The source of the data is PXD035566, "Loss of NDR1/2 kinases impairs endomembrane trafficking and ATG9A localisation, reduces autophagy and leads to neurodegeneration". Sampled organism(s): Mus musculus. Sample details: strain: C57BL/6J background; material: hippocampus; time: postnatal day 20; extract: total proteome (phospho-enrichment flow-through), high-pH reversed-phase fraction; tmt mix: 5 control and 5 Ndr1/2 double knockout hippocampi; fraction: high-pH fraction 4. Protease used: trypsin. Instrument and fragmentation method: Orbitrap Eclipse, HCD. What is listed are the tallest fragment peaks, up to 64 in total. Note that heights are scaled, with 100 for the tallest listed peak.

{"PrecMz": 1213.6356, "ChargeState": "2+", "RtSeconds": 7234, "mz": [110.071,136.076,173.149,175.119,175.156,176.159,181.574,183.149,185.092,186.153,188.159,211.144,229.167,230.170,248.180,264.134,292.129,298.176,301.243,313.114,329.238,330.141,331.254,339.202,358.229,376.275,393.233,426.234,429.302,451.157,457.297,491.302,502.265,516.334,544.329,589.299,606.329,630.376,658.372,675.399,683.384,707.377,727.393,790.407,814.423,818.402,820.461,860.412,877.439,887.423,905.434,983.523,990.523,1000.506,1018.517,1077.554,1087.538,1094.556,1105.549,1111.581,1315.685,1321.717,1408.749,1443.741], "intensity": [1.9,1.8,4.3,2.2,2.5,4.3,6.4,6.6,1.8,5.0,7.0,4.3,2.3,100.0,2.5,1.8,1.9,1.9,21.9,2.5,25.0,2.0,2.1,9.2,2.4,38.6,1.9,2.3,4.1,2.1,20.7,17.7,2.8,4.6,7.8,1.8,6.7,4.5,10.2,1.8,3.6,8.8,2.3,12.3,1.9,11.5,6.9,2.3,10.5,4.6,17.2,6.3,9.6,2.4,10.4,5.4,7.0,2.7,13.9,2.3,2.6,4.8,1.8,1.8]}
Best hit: (+229.16)-VQSNC(+57.02)SLSPIQYLTDDK(+229.16)
Confidence: very high, 99%
Also possible: none in contention
PTMs: a TMT 6/10/11-plex tag on the N-terminus, carbamidomethylation on C5 and a TMT 6/10/11-plex tag on K17 | Molecular formula: C99[13C]8H174N24[15N]2O35S | Monoisotopic mass: 2425.2565 Da | Error: +0.1 ppm | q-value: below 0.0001 | Taxon: Mus musculus
Peak annotations:
136.076  immonium Y
183.149  internal-PI-CO
185.092  internal-SP
211.144  internal-PI
230.170  cleaved tag
264.134  internal-QY-CO
292.129  internal-QY
298.176  internal-LSP
301.243  a1
329.238  b1
330.141  internal-QSN
339.202  internal-PIQ
376.275  y1
426.234  internal-SPIQ
429.302  a2
457.297  b2
491.302  y2
502.265  internal-PIQY
516.334  a3
544.329  b3
589.299  y3-NH3
606.329  y3
630.376  a4
658.372  b4
707.377  y4
790.407  a5
818.402  b5
820.461  y5
877.439  a6
887.423  b6-H2O
905.434  b6
983.523  y6
990.523  a7
1000.506  b7-H2O
1018.517  b7
1077.554  a8
1087.538  b8-H2O
1094.556  y7-NH3
1105.549  b8
1111.581  y7
1315.685  b10
1321.717  y9
1408.749  y10
1443.741  b11